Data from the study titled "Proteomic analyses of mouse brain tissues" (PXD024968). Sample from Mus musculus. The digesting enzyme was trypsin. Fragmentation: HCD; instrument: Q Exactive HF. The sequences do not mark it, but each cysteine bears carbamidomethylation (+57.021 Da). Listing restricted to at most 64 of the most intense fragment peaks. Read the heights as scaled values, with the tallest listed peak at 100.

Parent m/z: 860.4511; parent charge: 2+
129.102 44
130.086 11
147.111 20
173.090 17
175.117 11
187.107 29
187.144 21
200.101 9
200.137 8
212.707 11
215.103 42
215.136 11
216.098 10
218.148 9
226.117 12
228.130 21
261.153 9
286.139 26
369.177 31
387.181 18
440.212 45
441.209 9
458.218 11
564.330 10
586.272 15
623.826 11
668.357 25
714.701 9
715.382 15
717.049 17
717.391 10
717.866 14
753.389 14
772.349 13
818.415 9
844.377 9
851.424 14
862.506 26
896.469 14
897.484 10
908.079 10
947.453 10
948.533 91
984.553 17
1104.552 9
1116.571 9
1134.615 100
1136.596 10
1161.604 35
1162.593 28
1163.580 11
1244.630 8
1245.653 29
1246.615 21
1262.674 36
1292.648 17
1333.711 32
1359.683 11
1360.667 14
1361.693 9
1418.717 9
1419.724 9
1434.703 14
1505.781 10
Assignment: DVATAQWSPLSTTSKK
How sure: almost certain, 99%
Elemental formula: C75H122N20O26
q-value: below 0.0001
Taxon: Mus musculus
Precursor neutral mass: 1718.888 Da
Order not fixed by the main ion series: D1-V2, S8-S11, T12-K15
Fragment assignments:
147.11 y1+
564.33 y5+
948.53 y9+
1134.62 y10+
1262.67 y11+
1333.71 y12+
717.87 y13++
1505.78 y14+
753.39 y14++
215.10 b2+
286.14 b3+
387.18 b4+
458.22 b5+
586.27 b6+
772.35 b7+
129.10 y1-H2O+
130.09 y1-NH3+
1244.63 y11-H2O+
1245.65 y11-NH3+
369.18 b4-H2O+
440.21 b5-H2O+
187.11 a2+
851.42 precursor-H2O++
173.09 AT internal
200.10 AQ internal